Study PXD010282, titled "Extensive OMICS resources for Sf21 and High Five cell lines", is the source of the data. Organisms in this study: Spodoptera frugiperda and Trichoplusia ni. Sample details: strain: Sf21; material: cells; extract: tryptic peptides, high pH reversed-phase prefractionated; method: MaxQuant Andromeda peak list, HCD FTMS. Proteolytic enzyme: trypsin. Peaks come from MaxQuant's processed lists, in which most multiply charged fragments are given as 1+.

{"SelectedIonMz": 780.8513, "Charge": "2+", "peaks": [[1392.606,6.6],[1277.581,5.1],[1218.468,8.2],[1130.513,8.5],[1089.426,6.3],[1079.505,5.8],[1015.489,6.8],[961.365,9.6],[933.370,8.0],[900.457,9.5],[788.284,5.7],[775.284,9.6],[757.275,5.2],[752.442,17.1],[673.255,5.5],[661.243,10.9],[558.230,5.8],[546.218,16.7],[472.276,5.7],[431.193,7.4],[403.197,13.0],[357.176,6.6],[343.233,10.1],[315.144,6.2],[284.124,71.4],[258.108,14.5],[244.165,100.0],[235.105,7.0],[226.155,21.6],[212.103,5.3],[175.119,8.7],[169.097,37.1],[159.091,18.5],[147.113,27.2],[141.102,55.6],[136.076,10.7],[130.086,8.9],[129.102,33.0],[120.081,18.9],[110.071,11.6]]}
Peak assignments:
- 147.113: y1
- 244.165: y2
- 343.233: y3
- 472.276: y4
- 900.457: y8
- 1015.489: y9
- 1130.513: y10
- 1277.581: y11
- 1392.606: y12
- 169.097: b2
- 284.124: b3
- 431.193: b4
- 546.218: b5
- 661.243: b6
- 775.284: b8
- 961.365: b9
- 1089.426: b10
- 1218.468: b11
- 129.102: y1-H2O
- 130.086: y1-NH3
- 226.155: y2-H2O
- 757.275: b8-H2O
- 141.102: a2
- 403.197: a4
- 933.370: a9
- 258.108: int(QE)
- 315.144: int(WQ)
- 357.176: int(QEV)
- 120.081: imm(F)
- 159.091: imm(W)
Candidate peptides:
  PADFDDGGWQEVPK [firm]
Mods: none | Molecular formula: C70H97N17O24 | Precursor mass error: -0.8 ppm | Share of listed intensity explained: 87% | Measured neutral mass: 1559.688 Da | Order not shown by the fragments: P1-A2